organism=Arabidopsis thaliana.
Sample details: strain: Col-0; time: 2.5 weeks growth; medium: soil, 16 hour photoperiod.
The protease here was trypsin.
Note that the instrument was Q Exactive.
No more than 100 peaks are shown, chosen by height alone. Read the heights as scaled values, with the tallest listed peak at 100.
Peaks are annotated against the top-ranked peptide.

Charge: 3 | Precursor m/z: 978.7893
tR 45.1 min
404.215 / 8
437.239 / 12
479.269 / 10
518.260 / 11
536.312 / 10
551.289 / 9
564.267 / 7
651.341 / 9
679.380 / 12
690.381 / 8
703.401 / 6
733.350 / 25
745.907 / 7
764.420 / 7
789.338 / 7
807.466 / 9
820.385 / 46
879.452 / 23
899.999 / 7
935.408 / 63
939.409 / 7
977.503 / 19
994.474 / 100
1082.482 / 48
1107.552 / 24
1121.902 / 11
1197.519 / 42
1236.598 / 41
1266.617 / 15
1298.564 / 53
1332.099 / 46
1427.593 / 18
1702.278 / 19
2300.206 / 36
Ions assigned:
y3 +QEK	404.215
y4 +N	518.260
y6 +SQ	733.350
y7 +S	820.385
y8 +D	935.408
y9 +F	1082.482
y10 +D	1197.519
y11 +T	1298.564
y12 +E	1427.593
y23 2+	1332.099
b8	807.466
b7-H2O	690.381
int PPLE	437.239
int PPLEV	536.312
int PPLEVD	651.341
Top candidate: ASIPPLEVDLDDIEETDFDSSQNQEK
Assignment confidence: high
Lower-ranked matches: none close
Error: +5.4 ppm; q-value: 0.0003; Residues whose order the peaks leave open: A1-I3, P4-V8, D9-E14, S21-Q22, Q24-K26